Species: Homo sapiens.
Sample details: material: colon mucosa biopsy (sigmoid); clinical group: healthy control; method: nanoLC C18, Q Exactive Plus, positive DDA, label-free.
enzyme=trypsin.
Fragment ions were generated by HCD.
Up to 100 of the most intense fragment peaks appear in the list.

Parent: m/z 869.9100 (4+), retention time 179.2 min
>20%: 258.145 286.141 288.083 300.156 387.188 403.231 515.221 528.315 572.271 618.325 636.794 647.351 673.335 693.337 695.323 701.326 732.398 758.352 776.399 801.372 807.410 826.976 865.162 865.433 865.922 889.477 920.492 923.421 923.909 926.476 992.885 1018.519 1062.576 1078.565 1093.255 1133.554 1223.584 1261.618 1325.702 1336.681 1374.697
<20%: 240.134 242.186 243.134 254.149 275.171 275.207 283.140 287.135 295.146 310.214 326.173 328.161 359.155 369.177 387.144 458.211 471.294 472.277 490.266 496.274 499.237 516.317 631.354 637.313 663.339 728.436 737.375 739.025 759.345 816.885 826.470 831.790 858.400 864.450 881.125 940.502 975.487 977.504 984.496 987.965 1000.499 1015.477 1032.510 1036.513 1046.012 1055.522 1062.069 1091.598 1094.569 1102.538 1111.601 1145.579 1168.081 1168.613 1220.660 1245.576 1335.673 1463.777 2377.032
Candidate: RDAGDKDKEQELSEEDKQLQDELEMLVER isolated at M+1
Assignment confidence: strong
Formula: C142H235N41O58S; Matched intensity: 36%; Backbone bonds with an ion: 17 of 28; Neutral mass: 3475.611 Da (M+1 peak); Stretches of unproven order: R1-D5, K6-D7, K8-E9, S13-E14, E15-D16, K17-Q18, V27-R29
What each peak is:
* 1133.554 = y9
* 776.399 = y6
* 1261.618 = y10
* 693.337 = b12++
* 515.221 = b5
* 889.477 = y7
* 1374.697 = y11
* 1018.519 = y8
* 647.351 = y5
* 758.352 = b7
* 807.410 = y13-NH3++
* 701.326 = b18+++
* 923.421 = b16++
* 572.271 = b10++
* 865.162 = p-H2O++++
* 636.794 = b11++
* 801.372 = b14++
* 403.231 = y3
* 359.155 = internal-DKD
* 1046.012 = y17++
* 1015.477 = b9
* 516.317 = y4
* 1102.538 = y18++
* 864.450 = y14-H2O++
* 499.237 = b9-H2O++
* 1000.499 = y8-H2O
* 287.135 = y2-NH3
* 739.025 = b19+++